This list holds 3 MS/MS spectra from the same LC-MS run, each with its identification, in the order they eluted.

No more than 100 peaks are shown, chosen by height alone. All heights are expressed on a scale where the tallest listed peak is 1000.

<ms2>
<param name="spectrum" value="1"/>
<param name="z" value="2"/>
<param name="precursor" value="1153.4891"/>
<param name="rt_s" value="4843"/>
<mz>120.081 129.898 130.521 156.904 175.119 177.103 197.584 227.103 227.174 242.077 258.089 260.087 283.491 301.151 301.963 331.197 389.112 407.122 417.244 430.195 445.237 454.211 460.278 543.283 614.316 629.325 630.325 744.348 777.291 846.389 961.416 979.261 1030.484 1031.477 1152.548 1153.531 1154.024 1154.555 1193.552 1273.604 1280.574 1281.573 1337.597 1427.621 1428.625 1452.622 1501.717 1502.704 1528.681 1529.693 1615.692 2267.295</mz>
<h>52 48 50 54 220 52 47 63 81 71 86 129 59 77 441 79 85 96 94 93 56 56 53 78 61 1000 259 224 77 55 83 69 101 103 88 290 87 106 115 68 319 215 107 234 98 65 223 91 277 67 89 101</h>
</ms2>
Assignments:
175.119,y1
417.244,y3
629.325,y5
744.348,y6
1030.484,y9
1193.552,y10
1280.574,y11
1528.681,y13
260.087,b3
407.122,b4
777.291,b7
242.077,b3-H2O
389.112,b4-H2O
258.089,int. PC[Carbamidomethyl]
120.081,imm(F)
630.325,y5 iso1
1281.573,y11 iso1
1529.693,y13 iso1
Best hit: GSDM[Oxidation]PC[Carbamidomethyl]LTFSYNATDPDLER isolated at M+1
How sure: 99%
Calculated mass: 2303.9675 Da
Share of listed intensity explained: 51%
Bonds covered: 10 of 19
Measured neutral mass: 2304.964 Da (M+1 peak)

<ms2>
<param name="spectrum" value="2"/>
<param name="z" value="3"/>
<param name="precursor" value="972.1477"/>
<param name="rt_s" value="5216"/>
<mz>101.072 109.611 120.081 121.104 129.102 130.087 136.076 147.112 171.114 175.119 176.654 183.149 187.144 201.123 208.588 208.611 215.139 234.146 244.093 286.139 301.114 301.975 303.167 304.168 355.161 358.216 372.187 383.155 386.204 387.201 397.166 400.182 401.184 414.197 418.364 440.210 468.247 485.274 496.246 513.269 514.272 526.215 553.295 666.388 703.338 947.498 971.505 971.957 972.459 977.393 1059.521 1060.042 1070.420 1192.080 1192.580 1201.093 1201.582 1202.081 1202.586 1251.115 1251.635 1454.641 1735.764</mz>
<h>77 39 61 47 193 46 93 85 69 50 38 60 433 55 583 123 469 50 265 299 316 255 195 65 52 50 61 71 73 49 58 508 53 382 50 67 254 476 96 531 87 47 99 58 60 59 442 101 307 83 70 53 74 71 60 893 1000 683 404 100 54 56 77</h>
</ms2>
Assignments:
147.112,y1
234.146,y2
1070.420,y10
1454.641,y14
1735.764,y17
1059.521,y21++
1201.093,y24++
171.114,b2
286.139,b3
414.197,b4
513.269,b5
129.102,y1-H2O
130.087,y1-NH3
1192.080,y24-H2O++
397.166,b4-NH3
496.246,b5-NH3
386.204,a4
485.274,a5
244.093,int. ADG
301.114,int. GDQ
400.182,int. GDQV
440.210,int. DQVP
553.295,int. PADGVL
101.072,imm(Q)
401.184,int. GDQV iso1
514.272,b5 iso1
1192.580,y24-H2O++ iso1
Best hit: IGDQVPADGVLISGHSLAIDESSMTGESK isolated at M+1
How sure: 90%
Calculated mass: 2912.4073 Da
Share of listed intensity explained: 44%
Bonds covered: 10 of 28
Measured neutral mass: 2913.421 Da (M+1 peak)

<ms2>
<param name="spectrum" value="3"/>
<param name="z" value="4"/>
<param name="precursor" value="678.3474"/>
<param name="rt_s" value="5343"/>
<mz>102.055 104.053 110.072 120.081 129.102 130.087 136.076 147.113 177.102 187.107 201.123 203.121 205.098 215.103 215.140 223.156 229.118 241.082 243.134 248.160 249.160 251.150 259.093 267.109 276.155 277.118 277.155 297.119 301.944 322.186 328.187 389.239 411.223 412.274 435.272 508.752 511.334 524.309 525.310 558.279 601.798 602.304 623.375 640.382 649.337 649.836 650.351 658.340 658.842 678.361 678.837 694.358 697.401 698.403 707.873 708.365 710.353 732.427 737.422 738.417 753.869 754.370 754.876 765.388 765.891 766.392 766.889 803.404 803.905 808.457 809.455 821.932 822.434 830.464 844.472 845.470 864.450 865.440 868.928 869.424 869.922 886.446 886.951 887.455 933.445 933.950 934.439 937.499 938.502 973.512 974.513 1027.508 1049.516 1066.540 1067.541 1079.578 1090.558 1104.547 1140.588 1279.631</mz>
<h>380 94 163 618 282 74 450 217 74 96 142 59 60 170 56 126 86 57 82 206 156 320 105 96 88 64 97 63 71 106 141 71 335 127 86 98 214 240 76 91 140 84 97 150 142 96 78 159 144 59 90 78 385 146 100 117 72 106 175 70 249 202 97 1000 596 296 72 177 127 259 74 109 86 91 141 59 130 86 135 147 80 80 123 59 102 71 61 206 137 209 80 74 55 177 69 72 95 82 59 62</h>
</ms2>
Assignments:
147.113,y1
248.160,y2
411.223,y3
524.309,y4
623.375,y5
737.422,y6
808.457,y7
937.499,y8
1066.540,y9
251.150,b2
322.186,b3
435.272,b4
694.358,b7
508.752,b10++
558.279,b11++
601.798,b12++
658.340,b13++
707.873,b14++
765.388,b15++
821.932,b16++
886.446,b17++
129.102,y1-H2O
130.087,y1-NH3
1049.516,y9-NH3
649.337,b13-H2O++
1140.588,b22-H2O++
223.156,a2
187.107,int. VS
201.123,int. SL
215.103,int. VD
215.140,int. IE-CO
229.118,int. DI
241.082,int. EE-H2O
243.134,int. IE
249.160,int. LY-CO
259.093,int. EE
277.155,int. LY
328.187,int. LVD
102.055,imm(E)
110.072,imm(H)
136.076,imm(Y)
525.310,y4 iso1
602.304,b12++ iso1
649.836,b13-H2O++ iso1
658.842,b13++ iso1
765.891,b15++ iso1
766.392,b15++ iso2
766.889,b15++ iso3
809.455,y7 iso1
822.434,b16++ iso1
886.951,b17++ iso1
887.455,b17++ iso2
938.502,y8 iso1
1067.541,y9 iso1
Best hit: HLAIGSDQGHVSLVDIEEANVLYTK isolated at M+2
How sure: 90%
Calculated mass: 2707.3817 Da
Share of listed intensity explained: 62%
Bonds covered: 19 of 24
Measured neutral mass: 2709.360 Da (M+2 peak)

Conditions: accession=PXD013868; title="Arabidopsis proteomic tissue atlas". Species: Arabidopsis thaliana. Experimental condition: strain: Columbia-0; genotype: wild type. The digesting enzyme was trypsin. Instrument used: Q Exactive HF. Fragmentation used: HCD.